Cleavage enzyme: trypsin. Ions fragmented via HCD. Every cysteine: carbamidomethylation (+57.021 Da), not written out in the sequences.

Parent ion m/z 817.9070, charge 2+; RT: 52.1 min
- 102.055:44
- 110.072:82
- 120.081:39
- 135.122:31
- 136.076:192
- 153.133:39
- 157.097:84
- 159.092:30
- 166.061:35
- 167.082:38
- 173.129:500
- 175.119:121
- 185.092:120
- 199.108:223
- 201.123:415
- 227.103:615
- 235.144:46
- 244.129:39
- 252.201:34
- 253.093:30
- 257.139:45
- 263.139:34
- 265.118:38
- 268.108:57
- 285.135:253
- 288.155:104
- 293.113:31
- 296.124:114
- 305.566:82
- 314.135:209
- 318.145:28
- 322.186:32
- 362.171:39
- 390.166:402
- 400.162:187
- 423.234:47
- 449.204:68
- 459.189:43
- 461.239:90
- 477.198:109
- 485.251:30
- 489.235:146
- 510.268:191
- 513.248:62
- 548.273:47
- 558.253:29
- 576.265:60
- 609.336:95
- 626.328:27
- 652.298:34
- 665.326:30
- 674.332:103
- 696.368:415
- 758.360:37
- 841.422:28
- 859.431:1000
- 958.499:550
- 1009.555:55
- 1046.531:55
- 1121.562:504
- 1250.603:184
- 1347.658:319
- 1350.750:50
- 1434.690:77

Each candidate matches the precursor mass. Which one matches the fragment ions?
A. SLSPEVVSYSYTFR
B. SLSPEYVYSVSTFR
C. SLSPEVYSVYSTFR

Option B.

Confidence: 99%
Fragment assignments: 175.119 y1, 322.186 y2, 423.234 y3, 510.268 y4, 609.336 y5, 696.368 y6, 859.431 y7, 958.499 y8, 1121.562 y9, 1250.603 y10, 1347.658 y11, 674.332 y11++, 1434.690 y12, 201.123 b2, 288.155 b3, 841.422 y7-H2O, 665.326 y11-H2O++, 173.129 a2, 157.097 int SP-CO, 167.082 int SP-H2O, 185.092 int SP, 199.108 int PE-CO, 227.103 int PE, 235.144 int YV-CO, 263.139 int YV, 265.118 int EY-CO, 293.113 int EY, 296.124 int SPE-H2O, 314.135 int SPE, 390.166 int PEY, 477.198 int SPEY, 489.235 int PEYV, 652.298 int PEYVY, 102.055 Imm-E, 120.081 Imm-F, 136.076 Imm-Y